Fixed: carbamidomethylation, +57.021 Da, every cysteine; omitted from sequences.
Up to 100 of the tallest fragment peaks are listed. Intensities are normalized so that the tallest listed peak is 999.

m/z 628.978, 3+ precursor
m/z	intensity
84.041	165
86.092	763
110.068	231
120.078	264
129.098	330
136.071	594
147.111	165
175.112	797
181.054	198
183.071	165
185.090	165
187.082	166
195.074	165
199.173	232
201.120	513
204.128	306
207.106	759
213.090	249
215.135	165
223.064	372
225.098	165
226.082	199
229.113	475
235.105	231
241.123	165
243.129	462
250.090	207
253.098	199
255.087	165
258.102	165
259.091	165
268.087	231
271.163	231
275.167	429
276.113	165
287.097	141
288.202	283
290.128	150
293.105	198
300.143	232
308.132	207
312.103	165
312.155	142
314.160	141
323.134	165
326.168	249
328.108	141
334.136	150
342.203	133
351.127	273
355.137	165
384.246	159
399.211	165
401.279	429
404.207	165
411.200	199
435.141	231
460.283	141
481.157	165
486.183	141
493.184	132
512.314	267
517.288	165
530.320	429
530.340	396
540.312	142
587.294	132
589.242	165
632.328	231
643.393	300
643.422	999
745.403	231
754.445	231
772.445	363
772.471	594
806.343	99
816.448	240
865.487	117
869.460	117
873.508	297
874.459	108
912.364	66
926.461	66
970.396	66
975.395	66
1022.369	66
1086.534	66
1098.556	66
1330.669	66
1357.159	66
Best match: AYEEAGYSVVAIDLEAGK
Reliability: high, 90%
Share of listed intensity explained: 11%; Cleavages seen: 11 of 17; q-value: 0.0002; Protein match: Putative cysteine protease YraA (yraA, O06006); Organism: Bacillus subtilis; Measured neutral mass: 1883.912 Da; Order taken from the database: A1-Y2, A5-V9
Peaks accounted for:
147.111,y1
204.128,y2
235.105,b2
275.167,y3
404.207,y4
493.184,b4
517.288,y5
632.328,y6
745.403,y7
816.448,y8
970.396,b9

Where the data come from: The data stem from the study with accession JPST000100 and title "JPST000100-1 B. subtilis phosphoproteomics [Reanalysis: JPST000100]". Species sampled: Bacillus subtilis. Sample conditions: extract: phosphopeptide enrichment. enzyme=trypsin. Run on TripleTOF 5600.